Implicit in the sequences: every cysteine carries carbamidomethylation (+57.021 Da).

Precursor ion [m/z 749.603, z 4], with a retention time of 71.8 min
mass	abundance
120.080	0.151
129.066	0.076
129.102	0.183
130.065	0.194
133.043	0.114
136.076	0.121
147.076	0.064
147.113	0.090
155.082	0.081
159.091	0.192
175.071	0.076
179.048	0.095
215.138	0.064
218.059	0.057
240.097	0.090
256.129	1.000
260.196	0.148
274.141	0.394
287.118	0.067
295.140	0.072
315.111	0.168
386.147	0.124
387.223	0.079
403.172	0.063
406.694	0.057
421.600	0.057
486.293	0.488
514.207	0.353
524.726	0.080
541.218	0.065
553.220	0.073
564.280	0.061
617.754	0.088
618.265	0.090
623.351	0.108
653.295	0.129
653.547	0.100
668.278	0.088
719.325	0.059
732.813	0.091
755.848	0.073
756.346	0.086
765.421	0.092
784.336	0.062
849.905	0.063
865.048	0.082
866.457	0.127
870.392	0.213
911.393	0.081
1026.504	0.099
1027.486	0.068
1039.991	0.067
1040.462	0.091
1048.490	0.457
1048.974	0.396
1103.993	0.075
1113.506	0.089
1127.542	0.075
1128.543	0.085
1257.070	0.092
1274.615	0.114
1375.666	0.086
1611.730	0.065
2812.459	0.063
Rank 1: SSVLPGCAQPWNHGETFTCTAAHPELK
Certainty: 99%
Modified residues: only the fixed ones | Measured neutral mass: 2994.383 Da | Peptide ends: one end was not made by the enzyme
Assignments: 120.080: Imm-F; 129.102: y1-H2O; 133.043: Imm-C(cam); 147.076: a2; 147.113: y1; 155.082: internal PG; 159.091: Imm-W; 175.071: b2; 218.059: internal GC; 256.129: b3-H2O; 260.196: y2; 274.141: b3; 315.111: internal PGC; 386.147: internal PGCA; 387.223: b4; 486.293: y4; 514.207: internal PGCAQ; 564.280: y10(2+); 623.351: y5; 765.421: y7; 849.905: y15(2+); 870.392: y23(3+); 1026.504: y9; 1048.490: y18(2+); 1103.993: y19-NH3(2+); 1127.542: y10; 1128.543: y10 13C; 1274.615: y11; 1375.666: y12

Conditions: The sample material stems from Homo sapiens. Sample details: material: L-PRF conditioned medium; extract: conditioned medium, 3 kDa ultrafiltration. The sample was digested using trypsin. Recorded with HCD fragmentation (instrument: LTQ Orbitrap Elite).